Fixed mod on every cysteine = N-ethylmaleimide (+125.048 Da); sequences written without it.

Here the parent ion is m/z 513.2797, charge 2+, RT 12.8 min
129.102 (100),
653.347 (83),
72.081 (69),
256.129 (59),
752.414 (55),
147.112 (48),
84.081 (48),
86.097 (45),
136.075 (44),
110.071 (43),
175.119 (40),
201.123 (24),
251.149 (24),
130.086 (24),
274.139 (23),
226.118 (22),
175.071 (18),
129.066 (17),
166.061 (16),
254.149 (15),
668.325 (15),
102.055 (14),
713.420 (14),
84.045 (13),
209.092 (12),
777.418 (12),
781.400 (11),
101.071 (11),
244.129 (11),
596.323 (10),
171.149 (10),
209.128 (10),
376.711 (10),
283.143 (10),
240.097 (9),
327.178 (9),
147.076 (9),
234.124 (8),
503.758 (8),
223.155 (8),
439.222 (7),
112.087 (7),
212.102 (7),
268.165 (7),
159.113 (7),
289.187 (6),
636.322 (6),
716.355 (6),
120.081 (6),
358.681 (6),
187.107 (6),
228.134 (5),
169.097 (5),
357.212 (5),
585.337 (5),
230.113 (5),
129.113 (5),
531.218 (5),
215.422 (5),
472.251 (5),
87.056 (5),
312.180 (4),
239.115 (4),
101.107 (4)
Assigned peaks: Imm-V 72.081; Imm-L/I 86.097; Imm-N 87.056; Imm-H 110.071; Imm-R-NH3 112.087; Imm-R 129.113; a2 147.076; internal SV-CO 159.113; internal SV-H2O 169.097; b2 175.071; y1 175.119; internal SV 187.107; internal LH-CO 223.155; internal NL 228.134; internal LH 251.149; b3-H2O 256.129; b3 274.139; y2 312.180; y6^2+ 327.178; y7^2+ 376.711; y5 596.323; y6-NH3 636.322; y6 653.347; y7 752.414
Leading candidate: SSVVGGNLHR (secure)
PTMs: none
Elemental formula: C42H72N16O14
Precursor error: +3.4 ppm
Intensity explained: 48%
Bond coverage: 6 of 9
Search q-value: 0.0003
Protein: Plakophilin-2 (Pkp2, F1M7L9)
Measured neutral mass: 1024.545 Da
Order not fixed by the main ion series: G6-L8

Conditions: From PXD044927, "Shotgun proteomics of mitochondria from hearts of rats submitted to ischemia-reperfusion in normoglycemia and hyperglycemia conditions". Species of origin: Rattus norvegicus. Conditions of this sample: material: cardiac mitochondria; treatment: ex vivo ischemia-reperfusion; medium: hyperglycemic Krebs-Henseleit buffer. Proteolysis: trypsin. Spectra were acquired on Q Exactive HF.